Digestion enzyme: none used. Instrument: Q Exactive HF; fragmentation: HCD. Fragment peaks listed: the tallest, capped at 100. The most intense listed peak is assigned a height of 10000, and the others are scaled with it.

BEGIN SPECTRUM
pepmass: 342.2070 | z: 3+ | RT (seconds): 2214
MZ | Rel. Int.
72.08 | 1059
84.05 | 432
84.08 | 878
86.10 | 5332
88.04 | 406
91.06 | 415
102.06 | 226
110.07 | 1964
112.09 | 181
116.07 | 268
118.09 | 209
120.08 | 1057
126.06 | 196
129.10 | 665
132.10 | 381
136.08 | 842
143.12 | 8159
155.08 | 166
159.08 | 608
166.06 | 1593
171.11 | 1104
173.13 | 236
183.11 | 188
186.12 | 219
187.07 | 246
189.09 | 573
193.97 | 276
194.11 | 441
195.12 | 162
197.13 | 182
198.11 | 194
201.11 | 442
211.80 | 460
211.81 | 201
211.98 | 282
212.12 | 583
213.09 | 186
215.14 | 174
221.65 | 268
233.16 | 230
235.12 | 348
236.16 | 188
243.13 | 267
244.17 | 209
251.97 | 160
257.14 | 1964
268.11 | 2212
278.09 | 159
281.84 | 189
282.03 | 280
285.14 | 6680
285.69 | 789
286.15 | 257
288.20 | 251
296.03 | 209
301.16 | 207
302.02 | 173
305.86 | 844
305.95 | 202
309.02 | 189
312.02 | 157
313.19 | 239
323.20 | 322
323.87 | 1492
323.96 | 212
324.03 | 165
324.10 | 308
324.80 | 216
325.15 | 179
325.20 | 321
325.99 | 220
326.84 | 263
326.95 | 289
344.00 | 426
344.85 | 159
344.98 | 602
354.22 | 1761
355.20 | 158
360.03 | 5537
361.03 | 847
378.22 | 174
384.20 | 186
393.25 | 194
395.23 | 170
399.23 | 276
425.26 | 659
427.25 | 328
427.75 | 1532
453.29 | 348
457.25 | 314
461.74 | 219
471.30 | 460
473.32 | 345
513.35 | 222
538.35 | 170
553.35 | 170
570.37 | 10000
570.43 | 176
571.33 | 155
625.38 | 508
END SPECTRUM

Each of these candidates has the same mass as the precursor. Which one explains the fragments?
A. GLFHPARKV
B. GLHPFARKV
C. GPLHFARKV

A
Matching b and y ions: 7 for A, 4 for B and 3 for C.

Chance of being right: 0.98
Explained peaks:
- y5, 570.37
- a2, 143.12
- int FH, 285.14
- imm(L/I), 86.10
- imm(H), 110.07
- int FH-CO, 257.14
- y6^2, 354.22
- y7^2, 427.75
- b2, 171.11
- imm(V), 72.08
- imm(F), 120.08
- imm(K-NH3), 84.08
- y5^2, 285.69
- int HP, 235.12
- int PARK, 453.29
- y4, 473.32
- y8^3, 323.20
- int PAR, 325.20
- y1, 118.09
- imm(R-NH3), 112.09
- y5-NH3, 553.35